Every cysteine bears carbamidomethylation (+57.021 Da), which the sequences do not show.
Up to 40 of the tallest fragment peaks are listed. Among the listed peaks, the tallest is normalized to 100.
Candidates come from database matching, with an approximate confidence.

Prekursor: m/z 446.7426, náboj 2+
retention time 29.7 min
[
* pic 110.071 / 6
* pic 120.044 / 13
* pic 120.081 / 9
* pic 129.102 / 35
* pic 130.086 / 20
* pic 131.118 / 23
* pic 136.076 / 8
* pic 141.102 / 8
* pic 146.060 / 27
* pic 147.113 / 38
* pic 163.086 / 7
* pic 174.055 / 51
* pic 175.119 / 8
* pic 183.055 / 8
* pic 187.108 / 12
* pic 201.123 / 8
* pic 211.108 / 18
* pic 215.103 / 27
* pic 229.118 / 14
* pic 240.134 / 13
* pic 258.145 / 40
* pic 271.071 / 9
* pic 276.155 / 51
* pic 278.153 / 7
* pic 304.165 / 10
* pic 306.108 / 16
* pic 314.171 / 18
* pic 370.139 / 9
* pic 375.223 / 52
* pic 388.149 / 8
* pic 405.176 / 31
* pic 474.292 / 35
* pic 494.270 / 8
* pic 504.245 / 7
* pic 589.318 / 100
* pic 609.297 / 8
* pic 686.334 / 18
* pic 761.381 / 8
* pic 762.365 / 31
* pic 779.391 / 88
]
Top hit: IW[Trp->Kynurenin]DVVEK
Conf.: 0.90
Not ruled out: none close
Chemical formula: C41H65N9O13
Calculated mass: 891.4702 Da
Precursor mass error: +0.5 ppm
Explained intensity: 72%
Cleavages seen: 6 of 6
Measured neutral mass: 891.471 Da
Peak annotations: 147.113 y1; 276.155 y2; 375.223 y3; 474.292 y4; 589.318 y5; 779.391 y6; 304.165 b2; 129.102 y1-H2O; 130.086 y1-NH3; 258.145 y2-H2O; 761.381 y6-H2O; 762.365 y6-NH3; 187.108 DV-CO internal; 201.123 VE-CO internal; 211.108 VE-H2O internal; 215.103 DV internal; 229.118 VE internal; 306.108 W[Trp->Kynurenin]D internal; 314.171 DVV internal; 405.176 W[Trp->Kynurenin]DV internal; 504.245 W[Trp->Kynurenin]DVV internal

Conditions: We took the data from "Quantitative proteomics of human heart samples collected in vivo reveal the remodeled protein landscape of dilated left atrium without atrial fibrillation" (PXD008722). Derived from Homo sapiens. Recorded for this sample: material: right atrium biopsy; clinical group: mitral valve regurgitation; fraction: 10. The protein sample was treated with trypsin for digestion. The fragmentation method was HCD, and the measurements were made on Q Exactive.